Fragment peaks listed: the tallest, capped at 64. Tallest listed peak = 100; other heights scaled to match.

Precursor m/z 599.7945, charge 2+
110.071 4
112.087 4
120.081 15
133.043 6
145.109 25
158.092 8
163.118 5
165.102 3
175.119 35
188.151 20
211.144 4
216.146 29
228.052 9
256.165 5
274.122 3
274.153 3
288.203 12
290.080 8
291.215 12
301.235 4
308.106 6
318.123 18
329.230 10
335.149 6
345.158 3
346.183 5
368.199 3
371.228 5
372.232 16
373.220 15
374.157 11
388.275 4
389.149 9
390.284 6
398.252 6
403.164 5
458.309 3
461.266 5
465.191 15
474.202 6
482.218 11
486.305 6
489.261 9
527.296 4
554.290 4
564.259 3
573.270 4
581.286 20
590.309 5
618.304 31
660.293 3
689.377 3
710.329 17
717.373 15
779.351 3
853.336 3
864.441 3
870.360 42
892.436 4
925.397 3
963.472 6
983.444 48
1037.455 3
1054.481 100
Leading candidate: [iTRAQ4plex]-ALC[Carbamidomethyl]EVFC[Carbamidomethyl]R
Certainty: 0.99
PTMs: an iTRAQ 4-plex tag on the N-terminus, carbamidomethylation on C3 and carbamidomethylation on C7
Elemental formula: C48[13C]3H83N14[15N]O14S2
Calculated mass: 1197.5756 Da
Share of listed intensity explained: 61%
Bonds covered: 7 of 7
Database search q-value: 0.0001
Taxon: Mus musculus
Stretches of unproven order: none
Fragment annotation:
y1	175.119
y2	335.149
y3	482.218
y4	581.286
y5	710.329
y6	870.360
y7	983.444
b1	216.146
b2	329.230
b3	489.261
b4	618.304
b5	717.373
b6	864.441
y1-NH3	158.092
y2-NH3	318.123
y3-NH3	465.191
y4-NH3	564.259
y6-NH3	853.336
a1	188.151
a2	301.235
a3	461.266
a4	590.309
a5	689.377
internal-LC[Carbamidomethyl]	274.122
internal-C[Carbamidomethyl]E	290.080
internal-FC[Carbamidomethyl]	308.106
internal-C[Carbamidomethyl]EV	389.149
internal-LC[Carbamidomethyl]E	403.164
R-NH3 immonium	112.087
F immonium	120.081
C(cam) immonium	133.043
tag ion	145.109

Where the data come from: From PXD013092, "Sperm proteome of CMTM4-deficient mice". Taxon: Mus musculus. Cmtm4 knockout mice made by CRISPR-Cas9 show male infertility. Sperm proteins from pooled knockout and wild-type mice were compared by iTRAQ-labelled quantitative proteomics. The sample: material: sperm; itraq mix: Cmtm4 knockout and wild type. Proteins were cut into peptides with trypsin. Acquisition was done on Q Exactive.